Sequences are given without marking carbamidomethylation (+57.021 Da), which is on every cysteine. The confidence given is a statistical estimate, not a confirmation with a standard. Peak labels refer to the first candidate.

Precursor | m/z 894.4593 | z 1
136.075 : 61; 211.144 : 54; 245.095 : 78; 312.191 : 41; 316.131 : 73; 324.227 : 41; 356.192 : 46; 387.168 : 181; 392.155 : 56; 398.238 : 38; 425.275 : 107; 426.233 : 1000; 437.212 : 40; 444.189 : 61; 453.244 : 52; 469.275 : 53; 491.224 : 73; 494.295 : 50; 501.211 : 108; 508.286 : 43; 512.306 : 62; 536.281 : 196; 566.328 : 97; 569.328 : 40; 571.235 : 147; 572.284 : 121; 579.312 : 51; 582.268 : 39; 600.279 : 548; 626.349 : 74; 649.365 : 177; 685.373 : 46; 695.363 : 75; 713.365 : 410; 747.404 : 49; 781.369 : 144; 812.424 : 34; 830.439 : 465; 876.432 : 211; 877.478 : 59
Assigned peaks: 136.08 (immonium Y) | 211.14 (b2) | 312.19 (internal-PIT) | 324.23 (b3) | 425.28 (b4) | 494.30 (b5-H2O) | 512.31 (b5) | 569.33 (b6) | 571.24 (y6) | 626.35 (b7) | 781.37 (y8)
Best hit: LPITSGGSY
Match confidence: very strong
Elemental formula: C40H63N9O14 | Calculated monoisotopic mass: 893.4494 Da | Intensity explained: 15% | Backbone bonds with an ion: 7 of 8 | Protein: WD repeat and FYVE domain-containing protein 3 (WDFY3, Q8IZQ1) | Protein positions: 2030-2038 | Observed mass: 893.452 Da

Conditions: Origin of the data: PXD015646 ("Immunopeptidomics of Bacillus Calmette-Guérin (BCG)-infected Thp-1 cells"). The sample: organism: Homo sapiens infected with Mycobacterium bovis BCG; strain: THP-1; material: macrophage-like cells (PMA-differentiated); treatment: infection with BCG-GFP; extract: HLA class I-bound peptides (W6/32 immunoprecipitation); fraction: pooled even HPLC fractions. No protease digestion was performed before the peptides were measured. The measurements were made on Orbitrap Fusion Lumos.